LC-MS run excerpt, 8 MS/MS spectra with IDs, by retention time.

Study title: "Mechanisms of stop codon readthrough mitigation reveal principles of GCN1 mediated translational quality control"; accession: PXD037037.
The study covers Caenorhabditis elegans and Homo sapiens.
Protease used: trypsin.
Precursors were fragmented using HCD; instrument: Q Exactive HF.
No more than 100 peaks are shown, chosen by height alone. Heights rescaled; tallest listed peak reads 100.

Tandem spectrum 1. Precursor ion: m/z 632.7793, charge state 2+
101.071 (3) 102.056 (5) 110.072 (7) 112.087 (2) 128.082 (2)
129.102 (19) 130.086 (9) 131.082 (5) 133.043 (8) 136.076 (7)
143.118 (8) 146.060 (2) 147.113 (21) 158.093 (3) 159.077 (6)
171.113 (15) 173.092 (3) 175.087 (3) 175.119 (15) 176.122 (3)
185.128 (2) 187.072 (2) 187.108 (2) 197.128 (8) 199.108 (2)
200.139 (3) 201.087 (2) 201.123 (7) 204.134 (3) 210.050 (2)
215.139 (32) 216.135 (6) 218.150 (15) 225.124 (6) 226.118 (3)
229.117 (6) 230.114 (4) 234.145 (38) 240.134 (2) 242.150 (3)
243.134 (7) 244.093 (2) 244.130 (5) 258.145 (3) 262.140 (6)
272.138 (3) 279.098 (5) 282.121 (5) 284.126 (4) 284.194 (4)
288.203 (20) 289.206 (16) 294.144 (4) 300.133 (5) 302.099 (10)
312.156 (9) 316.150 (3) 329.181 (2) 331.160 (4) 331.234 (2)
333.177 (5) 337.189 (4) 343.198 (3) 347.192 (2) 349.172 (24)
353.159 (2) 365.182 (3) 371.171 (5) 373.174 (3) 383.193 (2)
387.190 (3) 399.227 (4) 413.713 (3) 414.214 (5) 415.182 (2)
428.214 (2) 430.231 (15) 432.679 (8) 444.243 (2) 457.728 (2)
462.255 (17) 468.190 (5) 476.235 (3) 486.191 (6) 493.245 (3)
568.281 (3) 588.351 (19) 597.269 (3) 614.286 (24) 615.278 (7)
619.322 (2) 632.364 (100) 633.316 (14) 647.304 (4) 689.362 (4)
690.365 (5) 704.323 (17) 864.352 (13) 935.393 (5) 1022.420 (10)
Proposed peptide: ELSAC[Carbamidomethyl]GGNEEAK, 0.99
Peak identities:
215.139  a2
147.113  y1
129.102  y1-H2O
704.323  y7
218.150  y2
864.352  y8
1022.420  y10
130.086  y1-NH3
312.156  b3-H2O
432.679  y8++
133.043  imm(C(cam))
243.134  b2
201.123  y2-NH3
225.124  b2-H2O
102.056  a1
935.393  y9
647.304  y6
200.139  y2-H2O
476.235  y4
347.192  y3
383.193  b4-H2O
329.181  y3-H2O

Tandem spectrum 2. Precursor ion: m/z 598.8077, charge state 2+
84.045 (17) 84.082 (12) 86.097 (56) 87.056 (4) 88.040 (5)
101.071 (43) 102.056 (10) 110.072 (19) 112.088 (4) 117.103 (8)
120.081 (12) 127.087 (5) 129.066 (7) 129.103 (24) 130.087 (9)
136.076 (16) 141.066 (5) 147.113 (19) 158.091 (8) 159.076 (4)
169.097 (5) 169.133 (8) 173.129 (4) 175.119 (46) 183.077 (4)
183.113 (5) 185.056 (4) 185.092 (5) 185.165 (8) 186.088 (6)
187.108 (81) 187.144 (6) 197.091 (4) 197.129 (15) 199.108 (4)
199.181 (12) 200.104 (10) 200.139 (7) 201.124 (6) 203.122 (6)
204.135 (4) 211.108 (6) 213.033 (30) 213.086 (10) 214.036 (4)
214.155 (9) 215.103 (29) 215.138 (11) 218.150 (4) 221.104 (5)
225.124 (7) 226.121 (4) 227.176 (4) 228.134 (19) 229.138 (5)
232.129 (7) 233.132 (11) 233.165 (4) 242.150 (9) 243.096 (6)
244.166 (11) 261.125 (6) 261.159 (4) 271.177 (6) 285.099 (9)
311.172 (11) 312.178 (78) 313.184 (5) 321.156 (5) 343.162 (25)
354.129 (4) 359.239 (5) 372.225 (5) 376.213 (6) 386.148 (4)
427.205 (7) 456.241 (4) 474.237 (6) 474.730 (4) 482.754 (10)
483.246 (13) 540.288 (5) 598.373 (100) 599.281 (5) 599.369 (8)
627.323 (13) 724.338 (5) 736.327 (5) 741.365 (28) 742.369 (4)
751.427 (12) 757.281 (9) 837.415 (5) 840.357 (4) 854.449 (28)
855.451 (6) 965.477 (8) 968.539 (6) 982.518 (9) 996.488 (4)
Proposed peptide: DVQLNSLDHR, 0.99
Peak identities:
187.108  a2
312.178  y2
86.097  imm(L/I)
175.119  y1
101.071  imm(Q)
215.103  b2
741.365  y6
854.449  y7
343.162  b3
228.134  int(VQ)
110.072  imm(H)
84.045  imm(Q-NH3)
483.246  y8-NH3++
627.323  y5
482.754  y8-H2O++
214.155  int(QL-CO)
242.150  int(QL)
965.477  y8-NH3
158.091  y1-NH3
427.205  y3
200.139  int(VQ-CO)
855.451  y7 iso1
201.124  int(SL)
313.184  y2 iso1
724.338  y6-NH3
229.138  int(VQ) iso1
183.113  int(SL-H2O)
540.288  y4
88.040  a1
837.415  y7-NH3
87.056  imm(N)
456.241  b4
173.129  int(SL-CO)
112.088  imm(R-NH3)
742.369  y6 iso1
197.091  b2-H2O

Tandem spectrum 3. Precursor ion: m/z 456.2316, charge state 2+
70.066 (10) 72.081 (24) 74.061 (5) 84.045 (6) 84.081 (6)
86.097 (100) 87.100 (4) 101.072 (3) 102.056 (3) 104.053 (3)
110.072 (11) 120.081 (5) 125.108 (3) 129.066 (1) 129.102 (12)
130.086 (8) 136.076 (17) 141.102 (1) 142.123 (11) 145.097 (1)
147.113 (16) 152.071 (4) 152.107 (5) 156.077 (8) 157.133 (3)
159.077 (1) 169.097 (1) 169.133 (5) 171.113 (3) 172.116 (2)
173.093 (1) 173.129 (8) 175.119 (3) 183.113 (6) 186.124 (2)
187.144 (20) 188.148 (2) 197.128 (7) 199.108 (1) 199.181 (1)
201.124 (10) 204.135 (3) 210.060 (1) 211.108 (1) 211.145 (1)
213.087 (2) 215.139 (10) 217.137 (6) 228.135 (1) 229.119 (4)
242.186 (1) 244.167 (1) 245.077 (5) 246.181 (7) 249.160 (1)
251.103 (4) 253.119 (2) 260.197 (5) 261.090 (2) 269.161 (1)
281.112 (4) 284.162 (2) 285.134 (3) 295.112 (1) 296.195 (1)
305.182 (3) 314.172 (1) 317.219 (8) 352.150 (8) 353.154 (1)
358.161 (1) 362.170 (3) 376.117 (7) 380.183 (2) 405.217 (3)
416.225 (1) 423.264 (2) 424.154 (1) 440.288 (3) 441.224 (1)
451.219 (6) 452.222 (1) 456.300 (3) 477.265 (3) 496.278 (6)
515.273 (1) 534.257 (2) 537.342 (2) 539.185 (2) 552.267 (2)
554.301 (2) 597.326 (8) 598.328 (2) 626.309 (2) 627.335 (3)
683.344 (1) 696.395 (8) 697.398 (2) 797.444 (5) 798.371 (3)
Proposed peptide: LDEMYIK, 0.99
Peak identities:
86.097  imm(L/I)
136.076  imm(Y)
147.113  y1
129.102  y1-H2O
201.124  a2
130.086  y1-NH3
376.117  int(DEM)
84.081  imm(K-NH3)
84.045  imm(E-H2O)
260.197  y2
87.100  imm(L/I) iso1
229.119  b2
104.053  imm(M)
798.371  y6
102.056  imm(E)
423.264  y3
554.301  y4
424.154  int(EMY)
211.108  b2-H2O
242.186  y2-H2O
683.344  y5
358.161  b3

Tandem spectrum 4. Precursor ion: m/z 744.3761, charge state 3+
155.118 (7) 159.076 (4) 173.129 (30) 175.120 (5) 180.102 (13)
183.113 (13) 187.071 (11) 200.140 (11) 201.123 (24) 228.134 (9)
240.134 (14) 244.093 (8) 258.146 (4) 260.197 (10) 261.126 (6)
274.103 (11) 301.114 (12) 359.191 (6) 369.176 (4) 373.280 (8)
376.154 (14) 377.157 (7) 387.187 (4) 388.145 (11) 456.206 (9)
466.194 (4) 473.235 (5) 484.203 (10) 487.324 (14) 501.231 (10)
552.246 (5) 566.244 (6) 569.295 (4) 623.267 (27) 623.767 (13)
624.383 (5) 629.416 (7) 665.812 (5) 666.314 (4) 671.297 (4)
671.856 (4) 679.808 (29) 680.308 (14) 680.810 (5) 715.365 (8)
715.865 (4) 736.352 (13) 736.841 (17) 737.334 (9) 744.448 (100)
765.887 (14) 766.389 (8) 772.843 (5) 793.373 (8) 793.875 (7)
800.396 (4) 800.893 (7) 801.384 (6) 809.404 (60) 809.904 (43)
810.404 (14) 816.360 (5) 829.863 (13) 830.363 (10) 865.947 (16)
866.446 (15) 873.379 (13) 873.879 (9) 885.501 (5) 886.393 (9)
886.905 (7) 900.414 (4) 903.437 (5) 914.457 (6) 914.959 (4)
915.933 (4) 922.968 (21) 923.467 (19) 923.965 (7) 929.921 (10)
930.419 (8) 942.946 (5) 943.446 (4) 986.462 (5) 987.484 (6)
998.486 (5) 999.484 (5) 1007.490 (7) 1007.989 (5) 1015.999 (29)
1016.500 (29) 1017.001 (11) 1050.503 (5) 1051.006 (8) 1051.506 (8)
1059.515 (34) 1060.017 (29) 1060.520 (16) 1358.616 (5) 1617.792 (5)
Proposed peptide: LSGENISTSGERDNFHNLLK, 0.99
Peak identities:
809.404  y14++
809.904  y14++ iso1
1059.515  y19++
173.129  a2
1060.017  y19++ iso1
1016.500  y18++ iso1
1015.999  y18++
201.123  b2
922.968  y16++
923.467  y16++ iso1
1060.520  y19++ iso2
865.947  y15++
866.446  y15++ iso1
810.404  y14++ iso2
240.134  b3-H2O
487.324  y4
765.887  y13++
183.113  b2-H2O
301.114  int(GEN)
200.140  int(NI-CO)
187.071  int(GE)
274.103  int(SGE)
1017.001  y18++ iso2
388.145  int(SGEN)
501.231  b5
929.921  b17++
260.197  y2
484.203  b5-NH3
228.134  int(NI)
1051.006  y19-NH3++
1051.506  y19-NH3++ iso1
373.280  y3
930.419  b17++ iso1
715.365  y12++
244.093  int(EN)
766.389  y13++ iso1
1007.490  y18-NH3++
800.893  y14-NH3++
923.965  y16++ iso2
987.484  y17++
914.457  y16-NH3++
359.191  a4
624.383  y5
986.462  b18++
1007.989  y18-NH3++ iso1
885.501  y7
1050.503  y19-H2O++
1617.792  y14
473.235  a5
159.076  int(GE-CO)
715.865  y12++ iso1
800.396  y14-H2O++
387.187  b4
914.959  y16-NH3++ iso1
369.176  b4-H2O
258.146  b3

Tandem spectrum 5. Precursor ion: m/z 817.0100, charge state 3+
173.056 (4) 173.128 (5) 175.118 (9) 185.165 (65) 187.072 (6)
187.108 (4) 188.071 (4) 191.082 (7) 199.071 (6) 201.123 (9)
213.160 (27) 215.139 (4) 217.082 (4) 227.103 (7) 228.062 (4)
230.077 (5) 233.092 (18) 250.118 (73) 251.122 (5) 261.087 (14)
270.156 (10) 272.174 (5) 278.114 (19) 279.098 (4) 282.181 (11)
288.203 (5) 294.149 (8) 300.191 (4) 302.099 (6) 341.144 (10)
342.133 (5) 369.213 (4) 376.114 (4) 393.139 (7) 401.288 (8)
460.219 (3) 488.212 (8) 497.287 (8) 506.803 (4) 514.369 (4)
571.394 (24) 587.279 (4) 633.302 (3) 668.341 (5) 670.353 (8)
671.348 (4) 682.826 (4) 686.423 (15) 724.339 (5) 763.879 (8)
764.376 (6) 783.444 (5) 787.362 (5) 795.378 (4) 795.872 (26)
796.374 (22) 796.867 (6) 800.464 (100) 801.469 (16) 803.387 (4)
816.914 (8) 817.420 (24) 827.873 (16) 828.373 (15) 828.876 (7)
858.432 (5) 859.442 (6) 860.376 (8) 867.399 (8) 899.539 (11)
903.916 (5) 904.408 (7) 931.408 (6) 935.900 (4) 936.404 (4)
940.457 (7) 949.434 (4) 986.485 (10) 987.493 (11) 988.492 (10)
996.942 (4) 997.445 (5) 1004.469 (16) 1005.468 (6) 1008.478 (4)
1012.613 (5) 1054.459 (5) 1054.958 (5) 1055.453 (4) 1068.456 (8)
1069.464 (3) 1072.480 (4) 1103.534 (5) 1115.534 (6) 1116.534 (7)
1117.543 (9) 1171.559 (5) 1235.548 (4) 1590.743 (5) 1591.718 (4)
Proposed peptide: NYDGESEPENFVHAYM[Oxidation]QQM[Oxidation]K, 0.99
Peak identities:
250.118  a2
795.872  y13-CH4SO++
796.374  y13-CH4SO++ iso1
278.114  b2
827.873  y13++
828.373  y13++ iso1
261.087  b2-NH3
341.144  int(PEN)
294.149  y2
1068.456  y8
867.399  y7-CH4SO
488.212  int(PENF)
860.376  y6
393.139  b3
828.876  y13++ iso2
302.099  int(DGE)
931.408  y7
1590.743  y13-CH4SO
1103.534  y9-CH4SO
251.122  a2 iso1
724.339  int(PENFVH)
587.279  int(PENFV)
935.900  y15++
376.114  b3-NH3
936.404  y15++ iso1
633.302  y5-CH4SO
1069.464  y8 iso1
Probable co-eluting peptide: VSLVYGQM[Oxidation]NEPPGAR/2 at m/z 817.41, with y1 175.118, b2 187.108, b3 300.191, b9 1008.478, y10 1072.480, y11 1235.548

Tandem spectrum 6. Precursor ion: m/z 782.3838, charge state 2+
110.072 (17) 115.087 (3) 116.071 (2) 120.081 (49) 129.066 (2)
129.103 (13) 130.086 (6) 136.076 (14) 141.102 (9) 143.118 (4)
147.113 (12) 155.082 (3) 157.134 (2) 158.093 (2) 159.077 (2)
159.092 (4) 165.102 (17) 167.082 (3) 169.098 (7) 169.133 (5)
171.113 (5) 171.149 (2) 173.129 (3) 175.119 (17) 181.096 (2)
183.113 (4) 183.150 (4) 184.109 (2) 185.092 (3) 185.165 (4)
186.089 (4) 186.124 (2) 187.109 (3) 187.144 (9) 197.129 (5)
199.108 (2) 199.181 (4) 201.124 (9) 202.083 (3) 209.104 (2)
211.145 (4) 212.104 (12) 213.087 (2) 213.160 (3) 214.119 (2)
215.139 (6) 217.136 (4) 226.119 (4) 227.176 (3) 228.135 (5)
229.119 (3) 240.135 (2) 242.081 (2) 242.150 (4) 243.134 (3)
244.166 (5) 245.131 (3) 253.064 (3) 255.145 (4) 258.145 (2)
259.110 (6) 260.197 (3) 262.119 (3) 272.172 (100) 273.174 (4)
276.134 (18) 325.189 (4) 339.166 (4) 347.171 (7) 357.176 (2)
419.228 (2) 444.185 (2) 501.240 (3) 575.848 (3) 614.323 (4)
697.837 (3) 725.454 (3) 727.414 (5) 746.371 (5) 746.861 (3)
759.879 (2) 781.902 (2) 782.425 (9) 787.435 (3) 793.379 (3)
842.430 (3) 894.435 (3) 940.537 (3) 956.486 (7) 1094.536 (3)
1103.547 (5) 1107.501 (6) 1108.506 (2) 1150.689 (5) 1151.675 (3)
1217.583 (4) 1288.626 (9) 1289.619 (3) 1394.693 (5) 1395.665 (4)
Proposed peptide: FQANFNDIINDPR, 0.99
Peak identities:
272.172  y2
120.081  imm(F)
276.134  b2
175.119  y1
201.124  int(DI-CO)
1288.626  y11
956.486  y8
347.171  b3
259.110  b2-NH3
228.135  int(IN)
727.414  y6
1103.547  y9
255.145  y2-NH3
614.323  y5
273.174  y2 iso1
1217.583  y10
186.089  int(AN)
199.181  int(II-CO)
229.119  int(DI)
842.430  y7
262.119  int(NF)
185.092  int(DP-CO)
227.176  int(II)
1289.619  y11 iso1
501.240  y4
444.185  b4-NH3
158.093  y1-NH3
213.087  int(DP)

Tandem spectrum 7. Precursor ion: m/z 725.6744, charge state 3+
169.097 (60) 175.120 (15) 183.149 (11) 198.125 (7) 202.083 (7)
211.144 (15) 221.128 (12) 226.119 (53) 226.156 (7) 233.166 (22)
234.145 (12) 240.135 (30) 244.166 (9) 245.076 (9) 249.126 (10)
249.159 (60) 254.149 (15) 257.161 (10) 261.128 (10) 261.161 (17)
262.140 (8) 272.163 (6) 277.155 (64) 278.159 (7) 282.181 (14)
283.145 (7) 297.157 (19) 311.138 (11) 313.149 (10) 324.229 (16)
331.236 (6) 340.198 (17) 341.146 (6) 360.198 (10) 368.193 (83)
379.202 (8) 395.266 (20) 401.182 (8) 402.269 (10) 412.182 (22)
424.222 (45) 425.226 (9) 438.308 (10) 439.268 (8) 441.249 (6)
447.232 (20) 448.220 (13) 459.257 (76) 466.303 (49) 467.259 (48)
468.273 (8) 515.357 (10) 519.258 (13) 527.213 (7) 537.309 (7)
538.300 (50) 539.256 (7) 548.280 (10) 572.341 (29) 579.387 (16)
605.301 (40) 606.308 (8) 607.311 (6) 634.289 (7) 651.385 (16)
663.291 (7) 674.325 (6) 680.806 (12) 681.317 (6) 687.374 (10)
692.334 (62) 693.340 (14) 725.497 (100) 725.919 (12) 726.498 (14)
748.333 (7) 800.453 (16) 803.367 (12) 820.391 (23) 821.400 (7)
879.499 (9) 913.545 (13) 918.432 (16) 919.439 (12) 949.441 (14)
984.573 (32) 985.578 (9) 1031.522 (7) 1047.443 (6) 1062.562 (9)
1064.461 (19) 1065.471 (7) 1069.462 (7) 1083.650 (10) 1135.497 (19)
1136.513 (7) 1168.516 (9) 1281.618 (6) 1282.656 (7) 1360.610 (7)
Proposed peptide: LYFLYDPQADEQSGTSGQR, 0.99
Peak identities:
277.155  b2
692.334  y7
249.159  a2
424.222  b3
605.301  y6
820.391  y8
412.182  int(DPQA)
447.232  y4
297.157  int(PQA)
1135.497  y11
1064.461  y10
175.120  y1
949.441  y9
693.340  y7 iso1
680.806  y13++
803.367  y8-NH3
360.198  y3
548.280  y5
425.226  b3 iso1
606.308  y6 iso1
1065.471  y10 iso1
537.309  b4
821.400  y8 iso1
1360.610  y13
278.159  b2 iso1
674.325  y7-H2O
1047.443  y10-NH3
341.146  int(DPQ)
607.311  y6 iso2

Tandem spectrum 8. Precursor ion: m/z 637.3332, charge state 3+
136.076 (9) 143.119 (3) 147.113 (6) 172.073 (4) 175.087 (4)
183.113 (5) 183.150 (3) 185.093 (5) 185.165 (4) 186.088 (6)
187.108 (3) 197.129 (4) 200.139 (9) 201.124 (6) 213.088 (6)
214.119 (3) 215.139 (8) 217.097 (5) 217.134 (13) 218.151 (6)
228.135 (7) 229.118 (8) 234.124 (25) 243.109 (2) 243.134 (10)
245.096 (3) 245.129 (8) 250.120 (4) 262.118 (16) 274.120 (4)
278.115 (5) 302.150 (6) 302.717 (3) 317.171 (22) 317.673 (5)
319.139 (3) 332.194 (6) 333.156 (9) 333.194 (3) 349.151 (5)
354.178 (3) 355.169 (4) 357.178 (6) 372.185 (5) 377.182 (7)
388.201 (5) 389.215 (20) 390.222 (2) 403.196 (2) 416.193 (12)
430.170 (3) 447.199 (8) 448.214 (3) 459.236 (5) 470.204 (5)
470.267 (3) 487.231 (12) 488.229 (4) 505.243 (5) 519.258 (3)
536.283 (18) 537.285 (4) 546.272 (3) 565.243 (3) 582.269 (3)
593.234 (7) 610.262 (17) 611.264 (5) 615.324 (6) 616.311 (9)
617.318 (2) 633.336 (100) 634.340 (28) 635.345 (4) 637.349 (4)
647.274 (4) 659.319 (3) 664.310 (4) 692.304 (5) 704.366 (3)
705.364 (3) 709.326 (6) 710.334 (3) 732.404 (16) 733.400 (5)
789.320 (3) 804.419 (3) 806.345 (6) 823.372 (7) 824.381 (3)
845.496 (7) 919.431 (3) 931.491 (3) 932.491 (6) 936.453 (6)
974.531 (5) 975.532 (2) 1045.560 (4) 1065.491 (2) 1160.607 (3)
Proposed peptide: NFANYVNIELVPFGNAK, 0.99
Peak identities:
633.336  y6
634.340  y6 iso1
234.124  a2
317.171  y6++
389.215  y4
536.283  y5
610.262  b5
262.118  b2
732.404  y7
217.134  int(PF-CO)
487.231  int(PFGNA)
416.193  int(PFGN)
243.134  int(IE)
616.311  y6-NH3
200.139  y2-H2O
333.156  b3
136.076  imm(Y)
447.199  b4
215.139  int(IE-CO)
245.129  int(PF)
845.496  y8
823.372  b7
593.234  b5-NH3
228.135  int(NI)
377.182  int(NYV)
147.113  y1
806.345  b7-NH3
218.151  y2
357.178  int(NIE)
709.326  b6
186.088  int(AN)
332.194  y3
936.453  b8
302.150  int(PFG)
201.124  y2-NH3
349.151  int(ANY)
372.185  y4-NH3
278.115  int(NY)
692.304  b6-NH3
611.264  b5 iso1
974.531  y9
317.673  y6++ iso1
197.129  int(VP)
635.345  y6 iso2
537.285  y5 iso1
250.120  int(NY-CO)
172.073  int(GN)
319.139  int(FGN)
824.381  b7 iso1
919.431  b8-NH3
710.334  b6 iso1
519.258  y5-NH3
430.170  b4-NH3
582.269  a5
214.119  int(VN)
975.532  y9 iso1
617.318  y6-NH3 iso1
243.109  int(GNA)
1065.491  b9
390.222  y4 iso1